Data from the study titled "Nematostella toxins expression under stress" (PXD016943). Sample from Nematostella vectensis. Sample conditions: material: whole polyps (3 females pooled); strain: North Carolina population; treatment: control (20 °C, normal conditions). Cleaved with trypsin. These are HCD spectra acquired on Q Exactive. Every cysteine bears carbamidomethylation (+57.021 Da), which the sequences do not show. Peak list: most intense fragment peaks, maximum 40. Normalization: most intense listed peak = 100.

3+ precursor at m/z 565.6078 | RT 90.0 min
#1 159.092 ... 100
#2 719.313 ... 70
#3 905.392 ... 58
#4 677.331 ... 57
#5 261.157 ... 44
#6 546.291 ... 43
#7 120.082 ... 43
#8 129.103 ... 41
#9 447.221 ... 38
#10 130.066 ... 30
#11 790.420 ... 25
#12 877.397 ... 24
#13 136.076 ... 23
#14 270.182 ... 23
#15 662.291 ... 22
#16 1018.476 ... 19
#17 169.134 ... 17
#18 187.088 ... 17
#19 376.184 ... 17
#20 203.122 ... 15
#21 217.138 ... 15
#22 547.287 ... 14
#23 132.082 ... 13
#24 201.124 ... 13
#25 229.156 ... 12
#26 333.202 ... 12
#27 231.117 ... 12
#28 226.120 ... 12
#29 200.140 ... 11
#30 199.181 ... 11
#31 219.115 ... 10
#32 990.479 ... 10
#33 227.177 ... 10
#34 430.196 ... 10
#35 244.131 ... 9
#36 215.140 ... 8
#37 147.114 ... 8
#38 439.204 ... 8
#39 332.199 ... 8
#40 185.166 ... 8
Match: RFENDGWLMVADNK, almost certain, 99%
Modified residues: none
Formula: C74H111N21O23S
Theoretical neutral mass: 1693.7882 Da
Precursor error: +7.9 ppm
Backbone bonds with an ion: 9 of 13
Source protein: Uncharacterized protein (NEMVEDRAFT_v1g243058, A7S5T2)
Protein positions: 146-159
Measured neutral mass: 1693.802 Da
Order taken from the database: R1-D5
Peak labels: 120.08 -> F immonium, 129.10 -> y1-H2O, 147.11 -> y1, 159.09 -> W immonium, 203.12 -> internal MV-CO, 231.12 -> internal MV, 244.13 -> y2-NH3, 261.16 -> y2, 376.18 -> y3, 430.20 -> y4-NH3, 447.22 -> y4, 546.29 -> y5, 662.29 -> b5, 677.33 -> y6, 719.31 -> b6, 790.42 -> y7, 877.40 -> a7, 905.39 -> b7, 990.48 -> a8, 1018.48 -> b8